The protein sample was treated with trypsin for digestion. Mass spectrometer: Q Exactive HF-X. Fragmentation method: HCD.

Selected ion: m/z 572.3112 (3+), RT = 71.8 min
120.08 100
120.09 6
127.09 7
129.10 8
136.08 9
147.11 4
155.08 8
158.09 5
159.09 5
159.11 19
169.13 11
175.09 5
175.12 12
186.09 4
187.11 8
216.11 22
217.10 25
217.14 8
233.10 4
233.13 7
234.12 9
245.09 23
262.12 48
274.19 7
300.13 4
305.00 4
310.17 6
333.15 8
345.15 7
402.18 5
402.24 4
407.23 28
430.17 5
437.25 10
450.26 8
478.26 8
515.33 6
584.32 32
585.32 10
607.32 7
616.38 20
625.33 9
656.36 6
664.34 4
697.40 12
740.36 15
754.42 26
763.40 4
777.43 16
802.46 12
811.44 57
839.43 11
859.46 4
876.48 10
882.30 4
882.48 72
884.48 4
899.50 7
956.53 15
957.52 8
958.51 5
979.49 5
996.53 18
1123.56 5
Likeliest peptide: LLHDQLGVVDFAPYK (0.99)
Modified residues: none | Formula: C81H123N19O22 | Monoisotopic mass: 1713.9090 Da | Bond coverage: 9 of 14 | Measured neutral mass: 1713.912 Da
Ions assigned:
147.11,y1
310.17,y2
407.23,y3
478.26,y4
625.33,y5
740.36,y6
839.43,y7
607.32,b5
777.43,b7
876.48,b8
129.10,y1-H2O
859.46,b8-NH3
120.08,imm. F
136.08,imm. Y
Further peaks fit a co-eluting peptide: FNAGGLFYVR/2 at m/z 572.30, with y1 175.12, b2 262.12, y2 274.19, b3 333.15, y3 437.25, y4 584.32, y5 697.40, y6 754.42, y7 811.44, y8 882.48, y9 996.53